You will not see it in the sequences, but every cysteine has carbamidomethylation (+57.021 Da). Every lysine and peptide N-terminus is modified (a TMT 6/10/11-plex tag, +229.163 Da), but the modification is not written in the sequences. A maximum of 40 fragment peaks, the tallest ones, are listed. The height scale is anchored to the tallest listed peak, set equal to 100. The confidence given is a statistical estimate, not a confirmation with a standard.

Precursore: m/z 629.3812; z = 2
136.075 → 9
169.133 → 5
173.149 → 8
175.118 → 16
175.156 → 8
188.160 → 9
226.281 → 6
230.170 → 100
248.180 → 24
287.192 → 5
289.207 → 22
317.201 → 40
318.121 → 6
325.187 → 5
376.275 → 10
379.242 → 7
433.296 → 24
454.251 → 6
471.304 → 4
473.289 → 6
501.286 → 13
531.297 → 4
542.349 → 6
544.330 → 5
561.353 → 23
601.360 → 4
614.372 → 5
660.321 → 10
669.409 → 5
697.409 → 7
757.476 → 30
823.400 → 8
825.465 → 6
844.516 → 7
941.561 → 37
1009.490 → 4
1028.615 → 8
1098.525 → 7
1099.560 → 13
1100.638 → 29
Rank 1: SPSPVQGK - secure
Chemical formula: C50[13C]8H98N12[15N]2O16
Monoisotopic mass: 1256.7494 Da
Precursor error: -1.3 ppm
Intensity explained: 63%
Bond coverage: 6 of 7
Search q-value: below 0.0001
Measured neutral mass: 1256.748 Da
Assignments: 230.17 whole tag; 289.21 a1; 317.20 b1; 325.19 internal PVQ; 376.28 y1; 379.24 y5 2+; 433.30 y2; 473.29 a3; 501.29 b3; 544.33 y3-NH3; 561.35 y3; 669.41 a5; 697.41 b5; 757.48 y5; 825.47 b6; 844.52 y6; 941.56 y7

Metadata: Taxonomy: Homo sapiens. The sample: strain: SaOS-2; material: osteosarcoma cells; tmt mix: MST4 overexpression and empty vector control, three replicates each. enzyme=trypsin. Spectra were acquired by HCD fragmentation; the instrument was Orbitrap Fusion.